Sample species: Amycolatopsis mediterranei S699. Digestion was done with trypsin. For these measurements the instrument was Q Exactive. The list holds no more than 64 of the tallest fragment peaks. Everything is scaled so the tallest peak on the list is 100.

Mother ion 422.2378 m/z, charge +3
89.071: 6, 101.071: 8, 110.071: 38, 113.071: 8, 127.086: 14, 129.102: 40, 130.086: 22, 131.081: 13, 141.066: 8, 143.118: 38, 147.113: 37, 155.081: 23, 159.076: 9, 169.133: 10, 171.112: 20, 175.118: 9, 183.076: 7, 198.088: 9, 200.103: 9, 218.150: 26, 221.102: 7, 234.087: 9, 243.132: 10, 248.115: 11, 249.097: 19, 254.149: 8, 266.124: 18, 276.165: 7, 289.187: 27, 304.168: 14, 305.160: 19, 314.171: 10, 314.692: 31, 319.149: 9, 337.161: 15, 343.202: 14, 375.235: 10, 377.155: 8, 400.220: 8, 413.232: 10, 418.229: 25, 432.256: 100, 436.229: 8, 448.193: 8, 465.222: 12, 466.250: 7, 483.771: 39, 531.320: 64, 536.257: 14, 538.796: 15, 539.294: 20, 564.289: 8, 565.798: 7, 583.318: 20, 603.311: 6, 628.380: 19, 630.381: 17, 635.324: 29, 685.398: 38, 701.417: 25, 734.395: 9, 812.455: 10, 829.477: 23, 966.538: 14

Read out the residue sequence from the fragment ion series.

The 3+ precursor at m/z 422.2378 corresponds to a neutral mass of 1263.692 Da.

The y-ion series, read from the C-terminus, with a start of 19.018 (water plus a proton):
y1 147.113: +128.095 = K
y2 218.150: +71.037 = A
y3 289.187: +71.037 = A
y4 418.229: +129.042 = E
y6 630.381: +212.152 = a mass that would fit L/I + V
y7 701.417: +71.036 = A
y8 829.477: +128.060 = Q
y9 966.538: +137.061 = H
Last y ion to whole peptide (MH+): 298.16 = a stretch of undetermined residues

b ladder (N-terminus first), start = proton (1.007):
b2 171.112: +170.105 = a mass that would fit A + V, or G + L/I
b4 436.229: +265.117 = a mass that would fit H + Q
b5 564.289: +128.060 = Q
b6 635.324: +71.035 = A
b7 734.395: +99.071 = V

b 171.112 plus y 966.538 differs from the neutral mass plus two protons by 128.06 = Q
b 734.395 plus y 418.229 differs from the neutral mass plus two protons by 113.08 = L/I

Combined: {170.105}QHQAVLEAAK. These steps give only the mass of each gap. Leu and Ile weigh the same, so both are written L.

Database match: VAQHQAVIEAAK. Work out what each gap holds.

170.105 Da is VA, whose residues add up to 170.106.
Peptide mass: 1263.694 Da (calculated).

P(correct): 0.99
Identified fragments:
147.113,y1
218.150,y2
289.187,y3
418.229,y4
630.381,y6
701.417,y7
829.477,y8
966.538,y9
483.771,y9^2+
583.318,y11^2+
171.112,b2
436.229,b4
564.289,b5
635.324,b6
734.395,b7
129.102,y1-18
130.086,y1-17
400.220,y4-18
812.455,y8-17
538.796,y10-18^2+
143.118,a2
200.103,int AQ
243.132,int IE
266.124,int QH
314.171,int IEA
337.161,int AQH
465.222,int AQHQ
101.071,imm(Q)
110.071,imm(H)
539.294,y10-18^2+ M+1
Another precursor seems to contribute: GTGPVGVTR (2+, m/z 422.24): b2 159.076, y1 175.118, y2 276.165, y3 375.235, y4 432.256, y6 628.380, y7 685.398